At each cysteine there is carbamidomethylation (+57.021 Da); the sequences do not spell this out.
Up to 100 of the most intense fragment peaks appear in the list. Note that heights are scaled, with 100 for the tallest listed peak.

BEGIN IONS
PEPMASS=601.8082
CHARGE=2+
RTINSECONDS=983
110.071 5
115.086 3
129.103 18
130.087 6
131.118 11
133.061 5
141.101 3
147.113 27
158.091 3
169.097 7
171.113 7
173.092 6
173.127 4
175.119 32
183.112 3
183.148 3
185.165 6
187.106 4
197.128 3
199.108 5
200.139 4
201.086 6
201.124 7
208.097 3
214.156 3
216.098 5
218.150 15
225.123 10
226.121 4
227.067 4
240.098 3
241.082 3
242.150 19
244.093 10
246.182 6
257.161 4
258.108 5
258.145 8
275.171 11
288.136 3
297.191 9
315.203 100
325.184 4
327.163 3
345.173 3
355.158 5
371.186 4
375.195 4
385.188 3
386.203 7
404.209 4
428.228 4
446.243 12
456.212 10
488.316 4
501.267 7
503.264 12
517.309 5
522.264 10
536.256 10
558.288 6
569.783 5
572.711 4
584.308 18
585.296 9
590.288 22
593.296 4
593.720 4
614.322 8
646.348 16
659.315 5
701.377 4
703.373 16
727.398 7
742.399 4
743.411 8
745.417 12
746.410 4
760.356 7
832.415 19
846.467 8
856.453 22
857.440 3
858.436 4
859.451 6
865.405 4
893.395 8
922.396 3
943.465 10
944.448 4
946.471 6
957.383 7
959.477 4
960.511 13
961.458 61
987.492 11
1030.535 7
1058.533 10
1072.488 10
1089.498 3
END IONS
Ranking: {"LQEELSQAER": "confident, 99%"}
Molecular formula: C49H83N15O20
Error: +6.6 ppm
Matched intensity: 24%
From protein: Dynactin subunit 1 (DCTN1, A0A3Q1LJA4)
Residues: 450-459
Residues the ladder does not order: L1-Q2, S6-Q7, A8-E9
Identified fragments:
mz,ion
961.458,y8
175.119,y1
590.288,y5
832.415,y7
242.150,b2
703.373,y6
225.123,b2-NH3
536.256,y9-H2O^2+
1072.488,y9-NH3
375.195,y3
593.296,p-NH3^2+
158.091,y1-NH3
214.156,a2

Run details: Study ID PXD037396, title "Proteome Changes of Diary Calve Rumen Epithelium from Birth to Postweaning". Taxonomy: Bos taurus. The sample: strain: Holstein; material: rumen epithelium. Proteolysis: trypsin. Mass spectrometer Q Exactive HF, fragmentation HCD.